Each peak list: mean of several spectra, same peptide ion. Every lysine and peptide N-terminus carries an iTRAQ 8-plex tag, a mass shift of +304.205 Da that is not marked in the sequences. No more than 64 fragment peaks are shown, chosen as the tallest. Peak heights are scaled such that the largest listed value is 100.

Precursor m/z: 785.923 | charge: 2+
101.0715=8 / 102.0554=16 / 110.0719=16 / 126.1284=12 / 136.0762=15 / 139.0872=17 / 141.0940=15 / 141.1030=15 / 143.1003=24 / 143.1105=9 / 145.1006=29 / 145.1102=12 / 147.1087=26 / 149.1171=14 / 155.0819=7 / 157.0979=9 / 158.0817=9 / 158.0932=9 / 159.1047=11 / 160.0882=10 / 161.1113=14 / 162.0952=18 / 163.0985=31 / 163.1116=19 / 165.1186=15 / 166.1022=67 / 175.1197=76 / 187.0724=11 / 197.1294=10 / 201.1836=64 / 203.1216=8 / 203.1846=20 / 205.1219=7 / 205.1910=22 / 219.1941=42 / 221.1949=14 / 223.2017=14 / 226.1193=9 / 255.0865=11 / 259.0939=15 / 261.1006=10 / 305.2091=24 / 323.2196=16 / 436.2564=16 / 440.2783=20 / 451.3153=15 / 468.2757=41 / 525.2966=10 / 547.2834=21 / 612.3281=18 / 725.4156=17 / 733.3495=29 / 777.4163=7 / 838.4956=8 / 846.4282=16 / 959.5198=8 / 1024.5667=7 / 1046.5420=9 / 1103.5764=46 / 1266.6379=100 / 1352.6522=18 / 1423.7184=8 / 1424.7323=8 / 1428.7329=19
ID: YGSLIGEATAER
Reliability: 0.99
Lower-ranked matches: none
Modifications: only the fixed ones
Formula: C61[13C]7H111N18[15N]O23
Organism: Escherichia coli
Residues whose order the peaks leave open: G6-E7, A8-E11
Ions assigned: imm E at 102.0554, imm Y at 136.0762, y1-17 at 158.0932, y1 at 175.1197, whole tag at 305.2091, a1 at 440.2783, b1 at 468.2757, b2 at 525.2966, y5 at 547.2834, b3 at 612.3281, b4 at 725.4156, y7 at 733.3495, parent-17^2 at 777.4163, b5 at 838.4956, y8 at 846.4282, y9 at 959.5198, b7 at 1024.5667, y10 at 1046.5420, y11 at 1103.5764

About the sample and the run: In terms of species, the sample is from Escherichia coli. Precursors were fragmented using HCD.